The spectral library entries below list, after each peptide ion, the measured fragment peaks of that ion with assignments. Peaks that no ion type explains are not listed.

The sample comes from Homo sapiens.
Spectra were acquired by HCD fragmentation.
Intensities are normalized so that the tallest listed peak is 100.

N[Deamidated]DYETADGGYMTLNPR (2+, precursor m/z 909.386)
136.076[80] Y immonium,175.119[12] y1,203.066[5] a2,231.061[23] b2,251.103[6] internal DY-CO,255.145[7] y2-NH3,265.120[9] internal YE-CO,272.171[71] y2,
279.096[5] internal DY,293.113[35] internal YE,366.130[12] a3,369.188[8] y3-NH3,376.151[13] internal YET-H2O,386.214[53] y3,393.140[5] internal DGGY,394.162[8] internal YET,
408.141[2] internal DYE,495.172[15] a4,499.298[23] y4,505.156[6] b4-H2O,523.167[25] b4,596.217[2] a5,600.346[43] y5,606.204[17] b5-H2O,
624.216[15] b5,677.241[19] b6-H2O,695.253[8] b6,731.386[44] y6,792.266[4] b7-H2O,810.279[4] b7,894.448[26] y7,906.309[5] b9-H2O,
924.324[6] b9,951.473[33] y8,1008.492[100] y9,1069.374[4] b10-H2O,1087.380[6] b10,1105.500[4] y10-H2O,1106.504[4] y10-H2O M+1,1123.520[97] y10,
1194.558[78] y11,1277.591[5] y12-H2O,1295.603[83] y12,1424.652[18] y13
Confidence in the match: near certain, 99%

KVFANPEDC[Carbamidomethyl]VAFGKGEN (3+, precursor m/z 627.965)
120.081[67] F immonium,133.043[31] C(cam) immonium,133.061[37] y1,143.118[9] internal VA-CO,171.113[11] internal VA,186.124[55] internal GK,191.118[19] internal FA-CO,199.108[14] internal PE-CO,
219.113[12] internal FA,227.103[17] internal PE,326.159[9] y6^2,333.193[14] internal FGK,342.130[26] internal PED,385.198[9] b7-NH3^2,393.710[8] b7^2,404.228[9] internal AFGK,
446.276[16] b4,447.220[25] y4,487.214[11] y5-NH3,502.160[12] internal PEDC[Carbamidomethyl],504.242[87] y5,543.293[60] b5-NH3,560.320[45] b5,633.299[8] y6-H2O,
634.281[11] y6-NH3,651.310[81] y6,705.319[19] y7-NH3,722.347[100] y7,786.415[20] b7,821.416[15] y8,901.441[38] b8,1061.472[47] b9,
1160.539[9] b10
Confidence in the match: near certain, 99%

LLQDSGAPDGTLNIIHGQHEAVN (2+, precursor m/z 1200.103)
101.071[27] Q immonium,199.180[30] a2,227.175[22] b2,242.149[20] internal LQ,244.093[33] internal QD,313.114[15] internal QDS-H2O,329.181[23] internal TLN,331.125[47] internal QDS,
355.233[26] b3,357.176[22] internal LQD,442.265[16] a4,444.208[38] internal LQDS,470.259[18] b4,539.280[8] b5-H2O,557.293[55] b5,569.266[24] y5,
614.310[14] b6,657.356[27] a7,667.339[19] b7-H2O,685.352[65] b7,754.348[40] y7,857.931[33] y16^2,891.406[78] y8,956.962[15] y19-NH3^2,
1004.494[39] y9,1014.471[13] y20-NH3^2,1049.018[15] b20^2,1078.510[22] y21-NH3^2,1084.542[29] b21^2,1134.076[32] b22^2,1191.592[44] parent-NH3^2,1231.610[24] y11,
1344.694[8] y12,1345.703[8] y12 M+1,1485.763[9] y14-NH3,1502.766[38] y14,1697.824[41] y16-NH3,1714.855[100] y16
Confidence in the match: near certain, 99%

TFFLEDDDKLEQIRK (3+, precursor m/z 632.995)
120.081[28] F immonium,129.102[9] y1-H2O,147.113[3] y1,215.139[6] internal LE-CO,221.128[100] a2,233.165[27] internal FL-CO,243.134[5] internal LE,244.129[2] internal DK,
249.123[29] b2,261.160[11] internal FL,267.149[6] internal FF-CO,295.144[3] internal FF,303.214[7] y2,358.161[2] internal LED,396.191[5] b3,416.297[2] y3,
457.793[2] y7^2,473.191[2] internal LEDD,475.130[2] internal EDDD,515.306[3] y8^2,515.809[4] y8^2 M+1,544.357[9] y4,563.816[2] y9-H2O^2,572.820[6] y9^2,
630.334[11] y10^2,673.400[17] y5,685.849[6] y11-H2O^2,686.348[6] y11-H2O^2 M+1,694.854[13] y11^2,742.396[3] y12-H2O^2,742.887[3] y12-NH3^2,751.396[15] y12^2,
786.485[17] y6,815.930[2] y13-H2O^2,816.431[3] y13-H2O^2 M+1,824.931[12] y13^2,914.578[9] y7,1029.604[6] y8,1144.630[4] y9,1259.664[6] y10,
1388.701[9] y11
Confidence in the match: near certain, 99%